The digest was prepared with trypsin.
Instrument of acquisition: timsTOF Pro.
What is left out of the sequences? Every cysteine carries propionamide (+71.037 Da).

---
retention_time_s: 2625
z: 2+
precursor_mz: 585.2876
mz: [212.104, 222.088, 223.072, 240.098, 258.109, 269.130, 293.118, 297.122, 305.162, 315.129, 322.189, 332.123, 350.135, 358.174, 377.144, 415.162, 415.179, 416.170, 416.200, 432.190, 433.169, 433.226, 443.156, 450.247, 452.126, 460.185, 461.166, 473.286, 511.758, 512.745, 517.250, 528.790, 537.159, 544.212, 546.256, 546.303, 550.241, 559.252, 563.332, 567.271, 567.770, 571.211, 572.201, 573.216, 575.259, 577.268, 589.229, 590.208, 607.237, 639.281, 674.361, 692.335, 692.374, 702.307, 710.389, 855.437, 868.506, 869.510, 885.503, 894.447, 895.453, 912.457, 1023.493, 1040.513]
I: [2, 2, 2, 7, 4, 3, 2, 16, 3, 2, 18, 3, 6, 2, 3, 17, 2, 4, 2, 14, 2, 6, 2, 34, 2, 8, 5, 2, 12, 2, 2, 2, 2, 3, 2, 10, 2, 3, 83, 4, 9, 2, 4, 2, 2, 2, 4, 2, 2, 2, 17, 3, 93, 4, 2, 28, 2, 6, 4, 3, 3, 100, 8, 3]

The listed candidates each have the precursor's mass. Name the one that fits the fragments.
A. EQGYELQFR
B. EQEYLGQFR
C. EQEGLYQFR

A fits best. Matched b and y ion counts: 10 for A, 5 for B and 5 for C.

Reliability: 0.99
Explained peaks: 322.189 y2+, 450.247 y3+, 563.332 y4+, 692.374 y5+, 855.437 y6+, 912.457 y7+, 1040.513 y8+, 258.109 b2+, 315.129 b3+, 607.237 b5+, 305.162 y2-NH3+, 546.303 y4-NH3+, 674.361 y5-H2O+, 894.447 y7-H2O+, 1023.493 y8-NH3+, 511.758 y8-H2O++, 240.098 b2-H2O+, 297.122 b3-H2O+, 460.185 b4-H2O+, 461.166 b4-NH3+, 589.229 b5-H2O+, 590.208 b5-NH3+, 702.307 b6-H2O+, 332.123 internal GYE-H2O, 350.135 internal GYE, 895.453 y7-H2O+ isotope